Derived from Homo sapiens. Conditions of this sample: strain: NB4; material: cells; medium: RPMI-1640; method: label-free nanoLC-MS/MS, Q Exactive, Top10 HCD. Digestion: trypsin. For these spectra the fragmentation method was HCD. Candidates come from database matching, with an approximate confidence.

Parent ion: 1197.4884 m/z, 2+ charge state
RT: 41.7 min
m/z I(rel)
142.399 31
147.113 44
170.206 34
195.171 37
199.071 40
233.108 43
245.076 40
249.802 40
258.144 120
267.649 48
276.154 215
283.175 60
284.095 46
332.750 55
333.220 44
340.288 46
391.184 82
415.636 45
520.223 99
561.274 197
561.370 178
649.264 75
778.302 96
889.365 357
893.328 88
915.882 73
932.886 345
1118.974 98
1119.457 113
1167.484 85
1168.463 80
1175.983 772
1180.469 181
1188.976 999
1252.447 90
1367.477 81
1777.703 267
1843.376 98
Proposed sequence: [Carbamyl]-NGSLDSPGKQDTEEDEEEDEK (firm, 99%)
Error: -0.2 ppm; Intensity explained: 59%; Bond coverage: 12 of 20; Protein: Nuclear migration protein nudC (NUDC, Q9Y266)
Annotated peaks:
parent-NH3^2+: 1188.976
y15^2+: 889.365
y16^2+: 932.886
y15: 1777.703
y2: 276.154
y2-H2O: 258.144
y4: 520.223
y20^2+: 1118.974
y6: 778.302
y10: 1252.447
y7: 893.328
y3: 391.184
y11: 1367.477
y5: 649.264
PGK internal: 283.175
b3-H2O: 284.095
y1: 147.113
ED internal: 245.076